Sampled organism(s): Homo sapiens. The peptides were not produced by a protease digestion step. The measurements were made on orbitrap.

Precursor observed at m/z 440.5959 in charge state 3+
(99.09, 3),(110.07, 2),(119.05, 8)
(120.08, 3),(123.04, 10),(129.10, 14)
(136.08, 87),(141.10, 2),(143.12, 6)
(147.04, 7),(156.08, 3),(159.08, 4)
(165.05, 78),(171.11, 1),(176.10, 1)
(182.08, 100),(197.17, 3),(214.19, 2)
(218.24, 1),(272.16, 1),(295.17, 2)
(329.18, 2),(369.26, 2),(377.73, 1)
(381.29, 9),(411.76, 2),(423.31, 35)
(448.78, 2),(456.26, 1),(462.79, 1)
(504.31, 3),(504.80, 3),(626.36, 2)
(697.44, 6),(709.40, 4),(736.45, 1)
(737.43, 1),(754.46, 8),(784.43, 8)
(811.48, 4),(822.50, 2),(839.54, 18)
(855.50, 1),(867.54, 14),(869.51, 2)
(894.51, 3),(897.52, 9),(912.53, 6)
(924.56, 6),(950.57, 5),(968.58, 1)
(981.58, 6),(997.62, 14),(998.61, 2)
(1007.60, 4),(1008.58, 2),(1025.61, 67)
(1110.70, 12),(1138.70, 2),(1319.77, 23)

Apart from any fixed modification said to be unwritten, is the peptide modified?
No.

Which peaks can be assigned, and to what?
y1 +Y (182.08), y2 +L (295.17), b6 (697.44), b7 +G (754.46), b7^2 (377.73), b8 +I (867.54), b9 +T (968.58), b10 +G (1025.61), b11 +L (1138.70), b7-18 (736.45), b7-17 (737.43), b9-18 (950.57), b10-18 (1007.60), b10-17 (1008.58), b10-18^2 (504.31), b10-17^2 (504.80), a2 (214.19), a8 (839.54), a11 (1110.70), p (1319.77), internal GI-28 (143.12), internal TG (159.08), internal GI (171.11), internal GIT (272.16), internal GITG (329.18), internal LRAD (456.26), imm. Y (136.08)

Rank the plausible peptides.
KILRADGITGLY (prob. 99%)

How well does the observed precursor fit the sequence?
Error in ppm: +3.8 (calculated m/z 440.5942).

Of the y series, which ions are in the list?
y1 and y2.

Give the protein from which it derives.
Solute carrier family 25 member 44 (SLC25A44, Q96H78), residues 63 to 74.